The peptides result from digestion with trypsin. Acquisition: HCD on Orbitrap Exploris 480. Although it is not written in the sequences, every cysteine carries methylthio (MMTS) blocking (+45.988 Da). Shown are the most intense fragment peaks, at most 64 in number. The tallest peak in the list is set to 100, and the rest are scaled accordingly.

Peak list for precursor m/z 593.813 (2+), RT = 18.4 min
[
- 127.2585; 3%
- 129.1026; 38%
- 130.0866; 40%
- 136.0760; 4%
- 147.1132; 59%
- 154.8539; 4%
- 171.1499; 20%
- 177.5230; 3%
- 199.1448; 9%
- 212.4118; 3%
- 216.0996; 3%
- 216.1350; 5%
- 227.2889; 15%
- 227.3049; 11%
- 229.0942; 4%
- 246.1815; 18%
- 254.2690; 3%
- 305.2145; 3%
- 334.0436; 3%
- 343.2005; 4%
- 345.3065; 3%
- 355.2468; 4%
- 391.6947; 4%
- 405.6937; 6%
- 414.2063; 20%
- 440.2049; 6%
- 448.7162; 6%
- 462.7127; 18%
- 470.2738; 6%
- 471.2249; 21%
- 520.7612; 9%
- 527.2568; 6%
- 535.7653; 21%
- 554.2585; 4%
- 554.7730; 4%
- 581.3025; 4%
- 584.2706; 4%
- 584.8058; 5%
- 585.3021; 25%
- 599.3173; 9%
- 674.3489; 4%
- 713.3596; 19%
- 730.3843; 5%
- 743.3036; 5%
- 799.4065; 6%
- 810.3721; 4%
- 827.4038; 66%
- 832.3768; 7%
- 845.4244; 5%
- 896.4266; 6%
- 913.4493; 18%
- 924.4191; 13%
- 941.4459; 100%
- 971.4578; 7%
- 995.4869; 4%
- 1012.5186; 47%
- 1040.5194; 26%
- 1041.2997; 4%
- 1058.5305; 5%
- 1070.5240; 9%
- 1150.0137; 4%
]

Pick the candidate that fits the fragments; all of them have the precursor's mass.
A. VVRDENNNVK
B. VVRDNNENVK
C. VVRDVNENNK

Candidate A.

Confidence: 99%
Peaks accounted for: 129.1026 is y1-H2O; 130.0866 is y1-NH3; 147.1132 is y1; 171.1499 is a2; 199.1448 is b2; 229.0942 is int(NN); 246.1815 is y2; 343.2005 is y3-NH3; 355.2468 is b3; 405.6937 is b7-NH3++; 414.2063 is b7++; 462.7127 is b8-NH3++; 470.2738 is b4; 471.2249 is b8++; 520.7612 is b9++; 535.7653 is y9-NH3++; 581.3025 is b5-H2O; 584.8058 is precursor-H2O++; 585.3021 is precursor-NH3++; 599.3173 is b5; 713.3596 is b6; 799.4065 is a7; 810.3721 is b7-NH3; 827.4038 is b7; 832.3768 is y7; 913.4493 is a8; 924.4191 is b8-NH3; 941.4459 is b8; 971.4578 is y8-NH3; 1012.5186 is a9; 1040.5194 is b9; 1070.5240 is y9-NH3